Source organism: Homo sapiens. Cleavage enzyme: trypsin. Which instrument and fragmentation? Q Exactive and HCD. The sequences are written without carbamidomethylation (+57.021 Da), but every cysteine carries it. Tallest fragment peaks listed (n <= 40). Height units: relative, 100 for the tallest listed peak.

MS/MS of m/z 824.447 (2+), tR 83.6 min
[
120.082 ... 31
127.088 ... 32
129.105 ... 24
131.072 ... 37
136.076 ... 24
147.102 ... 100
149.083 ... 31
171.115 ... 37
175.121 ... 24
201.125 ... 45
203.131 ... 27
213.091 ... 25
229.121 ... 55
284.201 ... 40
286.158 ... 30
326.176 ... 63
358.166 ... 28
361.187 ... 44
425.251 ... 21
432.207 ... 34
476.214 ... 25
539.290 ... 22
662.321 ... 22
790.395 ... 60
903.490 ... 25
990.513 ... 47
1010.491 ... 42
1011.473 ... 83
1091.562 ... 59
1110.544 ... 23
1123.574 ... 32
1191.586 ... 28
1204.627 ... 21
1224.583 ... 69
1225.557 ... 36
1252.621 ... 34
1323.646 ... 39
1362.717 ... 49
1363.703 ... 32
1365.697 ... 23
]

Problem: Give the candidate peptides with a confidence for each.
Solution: VWGTLTSLGSTLPCR
Estimated confidence: 90%

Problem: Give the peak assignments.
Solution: 175.121 y1 | 286.158 b2 | 432.207 y3 | 790.395 y7 | 990.513 y9 | 1091.562 y10 | 1362.717 y13

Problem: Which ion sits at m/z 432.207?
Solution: Assignment for m/z 432.207: y3, i.e. the last 3 residues (PCR), charge 1+.

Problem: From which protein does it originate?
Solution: Scavenger receptor class F member 1 (SCARF1, Q14162), residues 470 to 484.